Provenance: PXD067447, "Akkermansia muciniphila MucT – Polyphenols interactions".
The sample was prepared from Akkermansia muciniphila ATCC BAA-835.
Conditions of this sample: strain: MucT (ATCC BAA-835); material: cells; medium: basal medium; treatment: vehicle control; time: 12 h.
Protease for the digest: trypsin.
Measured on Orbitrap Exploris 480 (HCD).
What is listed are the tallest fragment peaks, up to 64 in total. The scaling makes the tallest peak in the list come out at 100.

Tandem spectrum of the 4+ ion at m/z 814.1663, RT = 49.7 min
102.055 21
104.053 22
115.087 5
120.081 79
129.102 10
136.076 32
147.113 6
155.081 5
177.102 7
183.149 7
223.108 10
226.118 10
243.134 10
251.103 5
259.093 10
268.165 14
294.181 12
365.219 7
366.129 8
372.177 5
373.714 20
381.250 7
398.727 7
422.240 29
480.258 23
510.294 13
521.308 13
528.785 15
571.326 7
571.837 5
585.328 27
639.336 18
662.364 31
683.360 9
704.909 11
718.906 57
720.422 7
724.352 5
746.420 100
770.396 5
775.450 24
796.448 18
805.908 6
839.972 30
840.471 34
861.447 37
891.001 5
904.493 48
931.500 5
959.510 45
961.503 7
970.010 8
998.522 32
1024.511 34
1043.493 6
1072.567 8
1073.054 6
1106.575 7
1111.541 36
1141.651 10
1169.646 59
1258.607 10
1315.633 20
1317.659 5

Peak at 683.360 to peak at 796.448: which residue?
Gap of 113.088 observed, consistent with residue mass 113.084 for leucine or isoleucine (L/I).

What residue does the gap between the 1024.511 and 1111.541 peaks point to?
Difference 87.030, in line with serine (S) (residue mass 87.032).

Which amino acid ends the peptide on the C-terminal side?
K, lysine.

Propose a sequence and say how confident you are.
FIREHLYPIPGLLEEMGFSYDPQVGAFK
Posterior probability: 0.99
Also possible: none

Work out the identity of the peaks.
y7 at 746.420, F immonium at 120.081, b9 at 1169.646, b12²⁺ at 718.906, b15²⁺ at 904.493, b7 at 959.510, y8 at 861.447, y10 at 1111.541, b14²⁺ 13C at 840.471, y9 at 1024.511, Y immonium at 136.076, b17²⁺ at 998.522, b11²⁺ at 662.364, b14²⁺ at 839.972, y4 at 422.240, b9²⁺ at 585.328, b13²⁺ at 775.450, b7²⁺ at 480.258, M immonium at 104.053, E immonium at 102.055, y7²⁺ at 373.714, y12 at 1315.633, internal PGLLEE at 639.336, b6 at 796.448, b8²⁺ at 528.785, internal IPG at 268.165, y5 at 521.308, internal PGLLE at 510.294, y2 at 294.181, internal PQ at 226.118, internal LE at 243.134, a9 at 1141.651, internal SY-CO at 223.108, internal EE at 259.093, y11 at 1258.607, y1-H2O at 129.102, b5 at 683.360, b16²⁺ at 970.010, internal SYD at 366.129, internal IPGL at 381.250, b6²⁺ at 398.727, b16-NH3²⁺ at 961.503, b19-H2O²⁺ at 1106.575, y3 at 365.219, y1 at 147.113, internal PG at 155.081, internal SY at 251.103, internal LEE at 372.177